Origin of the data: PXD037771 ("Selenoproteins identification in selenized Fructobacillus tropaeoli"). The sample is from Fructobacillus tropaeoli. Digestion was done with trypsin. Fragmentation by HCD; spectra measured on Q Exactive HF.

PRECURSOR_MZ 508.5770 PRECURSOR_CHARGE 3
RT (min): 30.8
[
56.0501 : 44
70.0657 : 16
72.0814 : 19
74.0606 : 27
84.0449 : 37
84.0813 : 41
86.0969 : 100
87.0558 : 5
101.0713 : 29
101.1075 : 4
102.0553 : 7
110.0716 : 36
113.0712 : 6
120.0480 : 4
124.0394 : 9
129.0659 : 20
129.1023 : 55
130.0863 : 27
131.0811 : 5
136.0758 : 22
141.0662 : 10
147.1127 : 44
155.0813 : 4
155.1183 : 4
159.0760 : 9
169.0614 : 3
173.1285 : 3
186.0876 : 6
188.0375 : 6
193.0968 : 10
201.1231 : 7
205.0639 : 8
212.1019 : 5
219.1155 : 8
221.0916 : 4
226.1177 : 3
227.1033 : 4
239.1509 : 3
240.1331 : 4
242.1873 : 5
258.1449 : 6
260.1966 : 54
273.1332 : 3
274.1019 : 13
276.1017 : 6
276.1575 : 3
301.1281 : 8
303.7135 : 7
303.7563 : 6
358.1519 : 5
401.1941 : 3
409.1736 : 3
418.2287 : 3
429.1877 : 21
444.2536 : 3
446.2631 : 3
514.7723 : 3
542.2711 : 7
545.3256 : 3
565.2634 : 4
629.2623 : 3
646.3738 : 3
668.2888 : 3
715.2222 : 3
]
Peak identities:
- y(1) +K, 147.1127
- y(1)²⁺, 74.0606
- y(2) +L, 260.1966
- y(4) +AD, 446.2631
- y(5) +V, 545.3256
- y(6) +T, 646.3738
- y(10)²⁺, 514.7723
- b(2) +AG, 129.0659
- b(3) +M(ox), 276.1017
- y(1)-H2O, 129.1023
- y(1)-NH3, 130.0863
- y(2)-H2O, 242.1873
- b(3)-CH4SO, 212.1019
- a(2), 101.0713
- int TG-CO, 131.0811
- int TG-H2O, 141.0662
- int TG, 159.0760
- int TV-CO, 173.1285
- int GY-CO, 193.0968
- int TV, 201.1231
- int GM(ox), 205.0639
- int GY, 221.0916
- int YTGS, 409.1736
- imm. V, 72.0814
- imm. K-NH3, 84.0813
- imm. L/I, 86.0969
- imm. K, 101.1075
- imm. H, 110.0716
- imm. Y, 136.0758
Call: AGM(ox)GYTGSHTVADLK
Posterior probability: 99%
Modifications: oxidation on M3 | Elemental formula: C64H102N18O23S | Calculated mass: 1522.7086 Da | Precursor error: +0.4 ppm | Matched intensity: 67% | Bond coverage: 8 of 14 | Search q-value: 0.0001 | Precursor neutral mass: 1522.709 Da | Stretches of unproven order: A1-G2, G4-Y5, T6-H9, A12-D13